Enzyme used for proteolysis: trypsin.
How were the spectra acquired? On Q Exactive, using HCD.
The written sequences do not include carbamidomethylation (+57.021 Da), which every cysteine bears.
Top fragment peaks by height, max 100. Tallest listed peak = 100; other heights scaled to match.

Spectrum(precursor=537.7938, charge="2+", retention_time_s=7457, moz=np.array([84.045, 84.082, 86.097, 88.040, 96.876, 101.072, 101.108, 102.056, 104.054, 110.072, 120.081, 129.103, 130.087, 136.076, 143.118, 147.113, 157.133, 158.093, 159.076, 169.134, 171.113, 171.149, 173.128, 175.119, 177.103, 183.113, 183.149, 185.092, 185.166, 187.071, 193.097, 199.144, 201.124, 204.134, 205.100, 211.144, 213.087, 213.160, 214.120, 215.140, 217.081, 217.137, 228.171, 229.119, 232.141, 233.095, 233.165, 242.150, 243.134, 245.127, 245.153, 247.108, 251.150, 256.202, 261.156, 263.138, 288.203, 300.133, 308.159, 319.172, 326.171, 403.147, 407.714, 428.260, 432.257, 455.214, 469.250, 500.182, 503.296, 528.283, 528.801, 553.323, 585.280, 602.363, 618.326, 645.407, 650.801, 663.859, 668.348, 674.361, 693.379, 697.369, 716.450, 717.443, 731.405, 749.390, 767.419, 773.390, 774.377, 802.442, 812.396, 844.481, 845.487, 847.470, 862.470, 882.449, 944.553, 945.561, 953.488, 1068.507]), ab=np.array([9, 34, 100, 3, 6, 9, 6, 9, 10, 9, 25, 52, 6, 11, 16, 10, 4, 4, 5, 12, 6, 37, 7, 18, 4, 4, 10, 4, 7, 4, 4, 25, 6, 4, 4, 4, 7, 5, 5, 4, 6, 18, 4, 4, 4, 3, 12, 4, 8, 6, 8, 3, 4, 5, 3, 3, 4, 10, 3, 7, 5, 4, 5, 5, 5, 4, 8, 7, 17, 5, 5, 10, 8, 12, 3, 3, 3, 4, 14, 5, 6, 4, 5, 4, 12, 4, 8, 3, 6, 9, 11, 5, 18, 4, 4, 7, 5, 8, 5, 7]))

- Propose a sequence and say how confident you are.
  ETLEVALSGR, probability 0.99

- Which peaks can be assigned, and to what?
  86.097 = Imm-L/I, 175.119 = y1, 503.296 = y5, 731.405 = y7, 602.363 = y6, 102.056 = a1, 84.045 = Imm-E-H2O, 213.087 = b2-H2O, 319.172 = y3, 882.449 = b9-H2O, 432.257 = y4, 326.171 = b3-H2O, 455.214 = b4-H2O, 158.093 = y1-NH3, 232.141 = y2

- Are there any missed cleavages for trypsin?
  No missed sites.

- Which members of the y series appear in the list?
  y1, y2, y3, y4, y5, y6 and y7.

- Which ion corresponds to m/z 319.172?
  For m/z 319.172, the assignment is y3: the last 3 residues (SGR), charge 1+.